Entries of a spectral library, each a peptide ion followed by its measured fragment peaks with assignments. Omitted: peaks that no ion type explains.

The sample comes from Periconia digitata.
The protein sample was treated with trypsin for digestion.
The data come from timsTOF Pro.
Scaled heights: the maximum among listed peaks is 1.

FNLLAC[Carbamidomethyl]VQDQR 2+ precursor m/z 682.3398
1. 262.118/0.118 (b(2))
2. 303.176/0.019 (y(2))
3. 375.200/0.211 (b(3))
4. 418.202/0.050 (y(3))
5. 503.185/0.022 (internal-C[Carbamidomethyl]VQD)
6. 546.256/0.046 (y(4))
7. 559.319/0.040 (b(5))
8. 628.303/0.035 (y(5)-NH3)
9. 645.330/0.081 (y(5))
10. 805.357/0.328 (y(6))
11. 876.393/1.000 (y(7))
12. 989.473/0.533 (y(8))
13. 1102.562/0.113 (y(9))
Certainty: 99%